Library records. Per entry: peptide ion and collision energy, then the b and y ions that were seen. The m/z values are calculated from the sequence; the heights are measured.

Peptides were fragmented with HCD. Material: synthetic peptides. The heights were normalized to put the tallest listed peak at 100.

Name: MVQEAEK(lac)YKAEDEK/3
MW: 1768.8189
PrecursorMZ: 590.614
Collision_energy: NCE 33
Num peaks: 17
147.1128 100 y1+
231.1162 57 b2+
276.1554 76 y2+
391.1823 20 y3+
520.2249 18 y4+
541.7719 28 y8++
559.2545 6 b5+
606.2932 17 y9++
641.8117 64 y10++
706.3330 28 y11++
719.3570 38 y6+
770.3623 17 y12++
882.4203 62 y7+
1082.5364 23 y8+
1211.5790 26 y9+
1282.6161 31 y10+
1411.6587 16 y11+

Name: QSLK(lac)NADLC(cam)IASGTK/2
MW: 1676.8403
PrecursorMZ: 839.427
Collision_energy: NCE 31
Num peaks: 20
147.1128 46 y1+
216.0979 46 b2+
248.1605 9 y2+
305.1819 44 y3+
329.1819 53 b3+
392.2140 59 y4+
463.2511 100 y5+
482.7420 3 y9++
529.2980 9 b4+
576.3351 32 y6+
643.3409 5 b5+
643.8241 2 b11++
714.3781 6 b6+
715.8508 16 b13++
942.4891 4 b8+
964.4768 3 y9+
1035.5139 1 y10+
1102.5198 2 b9+
1215.6038 3 b10+
1286.6409 1 b11+

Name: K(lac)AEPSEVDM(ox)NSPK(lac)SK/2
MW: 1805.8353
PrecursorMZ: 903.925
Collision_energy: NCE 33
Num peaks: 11
147.1128 33 y1+
234.1448 17 y2+
272.1605 51 b2+
401.2031 100 b3+
531.3137 34 y4+
618.3457 15 y5+
703.8270 29 y12++
879.4241 18 y7+
994.4510 25 y8+
1093.5194 20 y9+
1406.6467 58 y12+

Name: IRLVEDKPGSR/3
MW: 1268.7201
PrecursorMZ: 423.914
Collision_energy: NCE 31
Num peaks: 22
175.1190 11 y1+
208.6162 41 y4++
241.6761 1 b4++
270.1924 3 b2+
272.6637 7 y5++
319.1725 11 y3+
330.1772 4 y6++
363.7109 3 b6++
383.2765 3 b3+
416.2252 100 y4+
427.7584 1 b7++
444.2327 1 y8++
476.2847 2 b8++
482.3449 11 b4+
500.7747 3 y9++
544.3202 1 y5+
548.3115 1 b10++
611.3875 22 b5+
659.3471 2 y6+
726.4145 31 b6+
788.3897 2 y7+
854.5094 8 b7+

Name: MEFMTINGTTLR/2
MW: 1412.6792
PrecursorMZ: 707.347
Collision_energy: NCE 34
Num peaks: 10
175.1190 100 y1+
261.0904 22 b2+
288.2030 43 y2+
408.1588 5 b3+
547.3198 7 y5+
640.2469 7 b5+
661.3628 17 y6+
774.4468 9 y7+
875.4945 16 y8+
1006.5350 12 y9+

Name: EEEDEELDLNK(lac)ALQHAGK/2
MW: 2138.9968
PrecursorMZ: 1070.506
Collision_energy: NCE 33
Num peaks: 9
147.1128 37 y1+
259.0925 25 b2+
412.2303 100 y4+
653.3729 31 y6+
724.4100 26 y7+
924.5261 33 y8+
1038.5691 47 y9+
1151.6531 50 y10+
1379.7642 28 y12+

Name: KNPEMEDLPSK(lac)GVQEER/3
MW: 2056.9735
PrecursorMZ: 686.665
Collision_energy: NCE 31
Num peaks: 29
175.1190 85 y1+
243.1452 19 b2+
281.1350 1 y4++
304.1616 11 y2+
330.6692 3 y5++
340.1979 5 b3+
433.2041 25 y3+
459.2380 16 y7++
469.2405 5 b4+
479.2209 16 b8++
527.7473 3 b9++
551.2804 73 y9++
561.2627 22 y4+
571.2634 15 b10++
600.2810 9 b5+
607.8224 2 y10++
660.3311 7 y5+
665.3359 2 y11++
717.3526 100 y6+
729.3236 3 b6+
844.3505 47 b7+
908.4251 11 y15++
917.4687 36 y7+
942.4382 2 b16++
957.4346 33 b8+
1004.5007 25 y8+
1054.4874 1 b9+
1101.5535 40 y9+
1141.5194 8 b10+

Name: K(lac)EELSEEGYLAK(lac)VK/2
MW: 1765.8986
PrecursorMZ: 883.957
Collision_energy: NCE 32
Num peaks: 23
147.1128 15 y1+
246.1812 18 y2+
330.1660 87 b2+
446.2973 27 y3+
459.2086 100 b3+
517.3344 23 y4+
572.2926 22 b4+
630.4185 17 y5+
719.3772 3 y12++
761.3696 1 b12++
793.4818 12 y6+
850.5033 34 y7+
917.4099 2 b7+
974.4313 1 b8+
979.5459 24 y8+
1108.5885 23 y9+
1137.4946 1 b9+
1195.6205 46 y10+
1308.7046 22 y11+
1321.6158 1 b11+
1437.7472 19 y12+
1521.7319 1 b12+
1566.7898 6 y13+

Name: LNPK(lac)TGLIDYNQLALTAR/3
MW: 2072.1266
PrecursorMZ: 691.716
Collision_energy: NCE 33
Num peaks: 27
175.1190 15 y1+
228.1343 18 b2+
246.1561 9 y2+
325.1870 2 b3+
347.2037 22 y3+
398.7318 1 b7++
455.2738 1 b8++
460.2878 38 y4+
512.7873 1 b9++
525.3031 7 b4+
531.3250 100 y5+
626.3508 3 b5+
644.4090 64 y6+
683.3723 8 b6+
772.4676 28 y7+
796.4564 25 b7+
886.5105 26 y8+
909.5404 7 b8+
914.4962 2 b16++
923.5071 2 y16++
1024.5674 8 b9+
1049.5739 13 y9+
1164.6007 22 y10+
1187.6306 2 b10+
1277.6848 5 y11+
1447.7904 2 y13+
1548.8380 4 y14+

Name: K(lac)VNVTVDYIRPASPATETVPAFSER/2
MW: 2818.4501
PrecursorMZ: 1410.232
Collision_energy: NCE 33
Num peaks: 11
175.1190 25 y1+
300.1918 8 b2+
391.1936 6 y3+
414.2347 9 b3+
513.3031 8 b4+
706.3519 23 y6+
996.5129 100 y18++
1035.5105 4 y9+
1260.6947 13 b10+
1304.6481 9 y12+
1559.7700 30 y15+

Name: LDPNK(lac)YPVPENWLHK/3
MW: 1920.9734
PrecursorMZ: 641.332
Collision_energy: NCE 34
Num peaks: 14
147.1128 10 y1+
229.1183 20 b2+
284.1717 13 y2+
397.2558 5 y3+
462.2403 26 y7++
640.3301 22 b5+
641.8326 4 y10++
697.3780 6 y5+
803.3934 43 b6+
826.4206 5 y6+
923.4734 100 y7+
1022.5418 5 y8+
1119.5946 24 y9+
1282.6578 6 y10+